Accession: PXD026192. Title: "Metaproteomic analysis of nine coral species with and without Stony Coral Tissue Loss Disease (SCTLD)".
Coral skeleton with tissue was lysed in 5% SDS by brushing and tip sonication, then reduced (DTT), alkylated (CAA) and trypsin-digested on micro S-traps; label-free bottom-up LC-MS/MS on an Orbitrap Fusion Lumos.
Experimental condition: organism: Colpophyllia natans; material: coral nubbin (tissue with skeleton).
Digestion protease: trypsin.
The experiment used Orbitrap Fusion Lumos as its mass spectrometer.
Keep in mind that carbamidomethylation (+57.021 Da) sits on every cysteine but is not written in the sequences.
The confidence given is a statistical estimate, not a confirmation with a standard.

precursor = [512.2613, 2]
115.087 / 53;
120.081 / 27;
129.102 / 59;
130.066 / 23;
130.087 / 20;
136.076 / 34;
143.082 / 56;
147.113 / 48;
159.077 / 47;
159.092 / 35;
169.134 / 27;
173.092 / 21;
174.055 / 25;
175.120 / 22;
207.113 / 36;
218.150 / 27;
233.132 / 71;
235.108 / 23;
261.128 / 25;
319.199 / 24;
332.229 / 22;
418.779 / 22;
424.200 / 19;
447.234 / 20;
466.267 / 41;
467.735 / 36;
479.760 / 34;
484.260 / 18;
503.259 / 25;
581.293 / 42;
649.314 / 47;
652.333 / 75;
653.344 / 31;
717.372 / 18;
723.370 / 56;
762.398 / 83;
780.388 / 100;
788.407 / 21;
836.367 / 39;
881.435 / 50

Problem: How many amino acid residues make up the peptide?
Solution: Peptide length = 11 residues.

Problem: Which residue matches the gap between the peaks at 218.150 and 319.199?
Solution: For a gap of 101.049, the match is threonine (T), with residue mass 101.048.

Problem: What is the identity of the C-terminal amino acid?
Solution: The residue is lysine (K).

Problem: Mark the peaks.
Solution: 147.11 (y1) | 218.15 (y2) | 319.20 (y3) | 466.27 (y4) | 581.29 (y5) | 652.33 (y6) | 723.37 (y7) | 780.39 (y8) | 881.44 (y9) | 143.08 (b2) | 129.10 (y1-H2O) | 130.09 (y1-NH3) | 467.74 (y10-H2O^2) | 115.09 (a2) | 503.26 (precursor-H2O^2) | 159.08 (int(TG)) | 173.09 (int(AT)) | 120.08 (Imm-F)

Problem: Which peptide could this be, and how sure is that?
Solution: AATGAADFTAK
Est. probability: 0.99

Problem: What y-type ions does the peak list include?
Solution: y1, y2, y3, y4, y5, y6, y7, y8 and y9.

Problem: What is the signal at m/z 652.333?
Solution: The ion y6 accounts for m/z 652.333: the last 6 residues (ADFTAK), charge 1+.